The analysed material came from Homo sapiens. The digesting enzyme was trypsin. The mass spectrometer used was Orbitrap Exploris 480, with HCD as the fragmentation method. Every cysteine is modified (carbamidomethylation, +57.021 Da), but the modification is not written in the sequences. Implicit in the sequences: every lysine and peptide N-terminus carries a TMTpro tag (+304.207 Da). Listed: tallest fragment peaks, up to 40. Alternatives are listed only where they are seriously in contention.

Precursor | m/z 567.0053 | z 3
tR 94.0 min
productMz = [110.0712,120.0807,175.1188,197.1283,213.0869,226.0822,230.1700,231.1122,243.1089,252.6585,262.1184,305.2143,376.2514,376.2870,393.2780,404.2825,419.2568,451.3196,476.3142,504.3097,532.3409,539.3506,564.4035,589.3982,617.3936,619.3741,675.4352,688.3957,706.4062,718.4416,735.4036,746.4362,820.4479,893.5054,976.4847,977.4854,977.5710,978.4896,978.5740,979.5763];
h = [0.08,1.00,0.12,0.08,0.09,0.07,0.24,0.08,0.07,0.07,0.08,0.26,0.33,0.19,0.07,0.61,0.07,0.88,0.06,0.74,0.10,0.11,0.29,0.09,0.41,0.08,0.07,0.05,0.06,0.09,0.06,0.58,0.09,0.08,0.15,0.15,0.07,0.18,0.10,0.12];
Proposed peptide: AQLEFNQIK (0.99)
Elemental formula: C65[13C]14H129N15[15N]4O21
Calculated monoisotopic mass: 1697.9962 Da
Share of listed intensity explained: 62%
Bond coverage: 7 of 8
Order taken from the database: N6-Q7
Ion assignments: imm. F = 120.0807, int. NQ = 243.1089, int. FN = 262.1184, intact tag = 305.2143, b1 = 376.2514, y1 = 451.3196, a2 = 476.3142, b2 = 504.3097, y2 = 564.4035, a3 = 589.3982, b3 = 617.3936, y3-NH3 = 675.4352, a4 = 718.4416, b4 = 746.4362, b5 = 893.5054